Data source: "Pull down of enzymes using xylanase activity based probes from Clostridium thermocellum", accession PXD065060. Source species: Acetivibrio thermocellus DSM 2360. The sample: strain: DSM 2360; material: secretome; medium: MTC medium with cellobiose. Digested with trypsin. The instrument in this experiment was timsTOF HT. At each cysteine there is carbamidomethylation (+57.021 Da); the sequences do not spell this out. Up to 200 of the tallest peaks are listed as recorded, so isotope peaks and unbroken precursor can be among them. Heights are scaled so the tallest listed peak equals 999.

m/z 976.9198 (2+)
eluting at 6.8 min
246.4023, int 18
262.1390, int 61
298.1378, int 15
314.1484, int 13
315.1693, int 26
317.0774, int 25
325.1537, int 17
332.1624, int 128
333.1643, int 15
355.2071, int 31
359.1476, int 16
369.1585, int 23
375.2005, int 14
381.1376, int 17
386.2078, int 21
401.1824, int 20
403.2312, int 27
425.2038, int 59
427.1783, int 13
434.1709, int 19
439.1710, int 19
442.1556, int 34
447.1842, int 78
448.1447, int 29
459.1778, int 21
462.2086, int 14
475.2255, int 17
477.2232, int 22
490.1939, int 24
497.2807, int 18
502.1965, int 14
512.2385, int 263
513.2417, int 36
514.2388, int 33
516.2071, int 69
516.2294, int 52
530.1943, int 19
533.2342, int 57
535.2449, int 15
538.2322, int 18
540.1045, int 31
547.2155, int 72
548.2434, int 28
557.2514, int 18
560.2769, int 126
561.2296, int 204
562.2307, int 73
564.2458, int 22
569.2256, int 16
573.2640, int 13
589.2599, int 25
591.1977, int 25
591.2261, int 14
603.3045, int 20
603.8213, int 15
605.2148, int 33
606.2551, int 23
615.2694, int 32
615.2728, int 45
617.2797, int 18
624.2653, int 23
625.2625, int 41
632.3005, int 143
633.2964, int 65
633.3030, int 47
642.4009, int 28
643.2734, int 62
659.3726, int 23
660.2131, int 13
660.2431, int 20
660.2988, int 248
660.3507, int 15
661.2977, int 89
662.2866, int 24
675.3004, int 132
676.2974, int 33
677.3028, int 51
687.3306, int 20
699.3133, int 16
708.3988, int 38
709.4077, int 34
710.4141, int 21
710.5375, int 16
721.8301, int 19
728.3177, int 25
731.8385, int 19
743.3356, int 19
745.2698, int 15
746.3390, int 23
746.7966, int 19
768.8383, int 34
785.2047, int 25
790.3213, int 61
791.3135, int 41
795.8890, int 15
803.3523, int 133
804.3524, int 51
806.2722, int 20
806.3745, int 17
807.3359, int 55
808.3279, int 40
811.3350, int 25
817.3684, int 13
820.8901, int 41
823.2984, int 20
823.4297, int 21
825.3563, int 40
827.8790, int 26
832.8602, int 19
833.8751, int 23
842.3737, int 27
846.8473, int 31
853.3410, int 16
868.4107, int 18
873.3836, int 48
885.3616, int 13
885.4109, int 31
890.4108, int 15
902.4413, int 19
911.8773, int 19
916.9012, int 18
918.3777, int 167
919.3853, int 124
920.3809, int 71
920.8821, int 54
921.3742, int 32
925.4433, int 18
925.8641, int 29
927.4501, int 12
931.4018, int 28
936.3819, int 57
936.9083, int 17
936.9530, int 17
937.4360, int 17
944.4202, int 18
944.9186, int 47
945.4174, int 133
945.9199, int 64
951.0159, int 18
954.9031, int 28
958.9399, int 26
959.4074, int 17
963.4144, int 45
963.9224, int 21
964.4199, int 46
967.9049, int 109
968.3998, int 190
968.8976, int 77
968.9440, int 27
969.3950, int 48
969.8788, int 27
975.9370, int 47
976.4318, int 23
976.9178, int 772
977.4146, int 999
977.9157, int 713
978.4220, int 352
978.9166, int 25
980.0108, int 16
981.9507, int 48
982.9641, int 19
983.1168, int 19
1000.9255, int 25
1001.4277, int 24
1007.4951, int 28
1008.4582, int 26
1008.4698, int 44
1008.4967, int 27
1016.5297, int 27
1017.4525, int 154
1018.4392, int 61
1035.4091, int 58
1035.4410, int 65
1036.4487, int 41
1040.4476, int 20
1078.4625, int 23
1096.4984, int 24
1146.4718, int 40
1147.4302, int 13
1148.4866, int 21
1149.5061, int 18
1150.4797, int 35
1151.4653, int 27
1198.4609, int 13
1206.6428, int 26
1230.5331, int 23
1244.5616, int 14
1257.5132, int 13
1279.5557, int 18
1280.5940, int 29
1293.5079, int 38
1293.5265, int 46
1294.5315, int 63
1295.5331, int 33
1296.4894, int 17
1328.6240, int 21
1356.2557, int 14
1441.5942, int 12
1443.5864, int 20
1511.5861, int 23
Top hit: IW[Dioxidation]DNVM[Oxidation]EVDGAYSYDK (very likely, 90%)
Modified residues: dioxidation on W2 and oxidation on M6 | Molecular formula: C85H121N19O32S | Calculated monoisotopic mass: 1951.8146 Da | Precursor error: +5.4 ppm | Share of listed intensity explained: 62% | Protein's organism: Acetivibrio thermocellus | Measured neutral mass: 1951.825 Da | Residues whose order the peaks leave open: I1-W2, D15-K16
Ion assignments: 262.1390 -> y2, 425.2038 -> y3, 512.2385 -> y4, 675.3004 -> y5, 746.3390 -> y6, 803.3523 -> y7, 918.3777 -> y8, 1017.4525 -> y9, 1293.5265 -> y11, 811.3350 -> y14²⁺, 332.1624 -> b2, 447.1842 -> b3, 561.2296 -> b4, 660.2988 -> b5, 807.3359 -> b6, 936.3819 -> b7, 1035.4410 -> b8, 1150.4797 -> b9, 1441.5942 -> b12, 728.3177 -> y6-H2O, 911.8773 -> y15-NH3²⁺, 314.1484 -> b2-H2O, 643.2734 -> b5-NH3, 743.3356 -> b6-CH4SO, 790.3213 -> b6-NH3, 1511.5861 -> b13-NH3, 533.2342 -> a4, 632.3005 -> a5, 944.9186 -> parent-CH4SO²⁺, 967.9049 -> parent-H2O²⁺, 968.3998 -> parent-NH3²⁺, 976.9178 -> parent²⁺, 448.1447 -> internal W[Dioxidation]DN, 475.2255 -> internal VM[Oxidation]EV, 490.1939 -> internal NVM[Oxidation]E, 547.2155 -> internal W[Dioxidation]DNV, 333.1643 -> b2 13C, 513.2417 -> y4 13C, 562.2307 -> b4 13C, 633.3030 -> a5 13C, 661.2977 -> b5 13C, 676.2974 -> y5 13C, 804.3524 -> y7 13C, 919.3853 -> y8 13C, 920.3809 -> y8 13C2, 968.8976 -> parent-NH3²⁺ 13C, 969.3950 -> parent-NH3²⁺ 13C2, 977.4146 -> parent²⁺ 13C, 977.9157 -> parent²⁺ 13C2, 978.4220 -> parent²⁺ 13C3, 1036.4487 -> b8 13C, 1294.5315 -> y11 13C, 1295.5331 -> y11 13C2